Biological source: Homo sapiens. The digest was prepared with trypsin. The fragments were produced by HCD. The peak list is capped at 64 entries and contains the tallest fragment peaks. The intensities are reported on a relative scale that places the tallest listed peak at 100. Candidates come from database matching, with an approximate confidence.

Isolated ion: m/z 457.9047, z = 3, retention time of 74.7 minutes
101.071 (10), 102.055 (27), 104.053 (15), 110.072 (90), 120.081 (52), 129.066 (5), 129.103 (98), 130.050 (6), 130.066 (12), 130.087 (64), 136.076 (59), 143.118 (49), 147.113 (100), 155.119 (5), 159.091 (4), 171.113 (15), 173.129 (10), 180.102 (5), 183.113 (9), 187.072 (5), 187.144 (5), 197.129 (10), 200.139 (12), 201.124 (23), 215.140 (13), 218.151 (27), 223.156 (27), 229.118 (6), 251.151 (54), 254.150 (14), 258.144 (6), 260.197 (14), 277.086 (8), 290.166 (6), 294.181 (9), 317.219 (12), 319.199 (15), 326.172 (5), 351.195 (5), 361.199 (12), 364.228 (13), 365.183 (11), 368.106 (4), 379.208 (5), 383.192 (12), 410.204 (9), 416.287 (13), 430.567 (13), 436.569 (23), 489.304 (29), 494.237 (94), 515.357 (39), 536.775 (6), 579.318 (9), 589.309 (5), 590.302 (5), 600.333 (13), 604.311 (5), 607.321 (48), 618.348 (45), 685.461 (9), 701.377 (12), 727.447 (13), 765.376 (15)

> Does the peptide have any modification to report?
The answer is yes: oxidation on M6.

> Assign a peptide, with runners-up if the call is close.
HLQDLM(ox)EGLTAK, probability 99%

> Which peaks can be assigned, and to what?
{"101.071": "imm Q", "102.055": "imm E", "104.053": "imm M", "110.072": "imm H", "129.103": "y1-18", "130.087": "y1-17", "143.118": "int. GL-28", "147.113": "y1", "171.113": "int. GL", "187.072": "int. EG", "187.144": "int. LT-28", "197.129": "int. LT-18", "200.139": "y2-18", "201.124": "y2-17", "215.140": "int. LT", "218.151": "y2", "223.156": "a2", "229.118": "int. DL", "251.151": "b2", "277.086": "int. M(ox)E", "319.199": "y3", "351.195": "y7-64^2", "361.199": "b3-18", "379.208": "b3", "383.192": "y7^2", "436.569": "prec-64^3", "489.304": "y5", "494.237": "b4", "589.309": "b5-18", "600.333": "y6-18", "607.321": "b5", "618.348": "y6", "765.376": "y7"}

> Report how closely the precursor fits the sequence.
Theoretical m/z 457.9027; mass error +4.3 ppm.